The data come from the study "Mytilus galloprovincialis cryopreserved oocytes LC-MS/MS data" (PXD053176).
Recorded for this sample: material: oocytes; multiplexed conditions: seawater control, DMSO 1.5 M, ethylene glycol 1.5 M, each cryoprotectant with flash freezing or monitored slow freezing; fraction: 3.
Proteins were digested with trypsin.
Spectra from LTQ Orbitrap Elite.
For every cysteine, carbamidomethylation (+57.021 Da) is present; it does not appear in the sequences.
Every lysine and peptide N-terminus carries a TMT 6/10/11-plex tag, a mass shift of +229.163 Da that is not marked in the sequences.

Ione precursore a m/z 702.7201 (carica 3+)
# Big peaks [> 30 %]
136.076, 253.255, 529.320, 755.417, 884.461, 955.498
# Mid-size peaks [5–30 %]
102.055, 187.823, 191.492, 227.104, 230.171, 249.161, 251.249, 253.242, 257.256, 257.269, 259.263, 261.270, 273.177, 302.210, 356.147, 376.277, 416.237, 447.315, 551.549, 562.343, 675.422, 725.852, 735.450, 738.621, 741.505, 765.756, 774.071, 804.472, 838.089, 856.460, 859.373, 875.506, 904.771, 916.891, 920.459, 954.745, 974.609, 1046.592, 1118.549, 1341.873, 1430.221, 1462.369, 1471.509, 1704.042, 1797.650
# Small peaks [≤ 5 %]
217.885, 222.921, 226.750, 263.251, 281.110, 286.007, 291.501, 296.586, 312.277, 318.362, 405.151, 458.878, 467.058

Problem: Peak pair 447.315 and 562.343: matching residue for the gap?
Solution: The residue mass of aspartate (D) is 115.027, which matches the gap of 115.028.

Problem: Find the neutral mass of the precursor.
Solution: 2105.138 Da, obtained as 3 × (m/z − 1.00728).

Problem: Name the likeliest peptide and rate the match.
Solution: DALPEEAYIAELDAK
Certainty: 99%
Other contenders: none

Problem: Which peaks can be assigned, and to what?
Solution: y1 376.277 | y2 447.315 | y3 562.343 | y4 675.422 | y5 804.472 | y6 875.506 | b2 416.237 | b3 529.320 | b5 755.417 | b6 884.461 | b7 955.498 | a6 856.460 | internal PE 227.104 | internal PEE 356.147 | imm E 102.055 | imm Y 136.076 | intact tag 230.171